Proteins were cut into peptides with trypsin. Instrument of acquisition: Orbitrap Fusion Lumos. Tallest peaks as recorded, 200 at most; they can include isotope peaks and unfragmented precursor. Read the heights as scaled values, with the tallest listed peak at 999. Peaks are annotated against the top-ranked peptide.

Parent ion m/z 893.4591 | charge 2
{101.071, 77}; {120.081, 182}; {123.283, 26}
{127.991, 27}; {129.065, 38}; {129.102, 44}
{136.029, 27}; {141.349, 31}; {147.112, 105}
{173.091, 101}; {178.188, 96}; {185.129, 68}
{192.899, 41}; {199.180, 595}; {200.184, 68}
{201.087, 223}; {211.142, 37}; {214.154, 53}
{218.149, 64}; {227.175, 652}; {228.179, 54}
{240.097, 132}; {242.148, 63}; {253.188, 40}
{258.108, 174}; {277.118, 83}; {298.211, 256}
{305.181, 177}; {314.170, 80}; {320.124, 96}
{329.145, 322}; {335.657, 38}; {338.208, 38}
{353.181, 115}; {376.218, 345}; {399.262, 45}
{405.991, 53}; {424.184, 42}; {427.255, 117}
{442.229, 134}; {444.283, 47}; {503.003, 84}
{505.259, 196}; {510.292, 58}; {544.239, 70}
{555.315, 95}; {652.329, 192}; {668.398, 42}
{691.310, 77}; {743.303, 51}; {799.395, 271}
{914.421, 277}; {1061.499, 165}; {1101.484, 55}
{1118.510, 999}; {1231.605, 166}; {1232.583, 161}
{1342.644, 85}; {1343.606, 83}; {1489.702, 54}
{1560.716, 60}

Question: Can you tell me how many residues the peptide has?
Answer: 16 residues in total.

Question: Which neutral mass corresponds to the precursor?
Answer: 1784.904 Da. Working: subtract the proton mass 1.00728 from the m/z, then multiply by 2.

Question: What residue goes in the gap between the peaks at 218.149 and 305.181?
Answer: That is a gap of 87.032, so it matches serine (S) (residue mass 87.032).

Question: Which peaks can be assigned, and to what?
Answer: 147.112 [y1 +K], 218.149 [y2 +A], 305.181 [y3 +S], 376.218 [y4 +A], 505.259 [y5 +E], 652.329 [y6 +F], 799.395 [y7 +F], 914.421 [y8 +D], 1061.499 [y9 +F], 1118.510 [y10 +G], 1231.605 [y11 +L], 227.175 [b2 +LL], 298.211 [b3 +A], 427.255 [b4 +E], 555.315 [b5 +Q], 668.398 [b6 +L], 129.102 [y1-H2O], 1101.484 [y10-NH3], 1342.644 [y12-NH3], 199.180 [a2], 399.262 [a4], 173.091 [int(AE-CO)], 185.129 [int(LA)], 201.087 [int(AE)], 214.154 [int(QL-CO)], 240.097 [int(EQ-H2O)], 242.148 [int(QL)], 258.108 [int(EQ)], 277.118 [int(FE)], 314.170 [int(LAE)], 320.124 [int(GFD)], 329.145 [int(AEQ)], 424.184 [int(FFE)], 442.229 [int(LAEQ)], 101.071 [imm Q], 120.081 [imm F], 200.184 [a2 iso1], 228.179 [b2 iso1]

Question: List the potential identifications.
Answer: LLAEQLGFDFFEASAK
Probability: 99%

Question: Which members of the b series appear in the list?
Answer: b2, b3, b4, b5 and b6.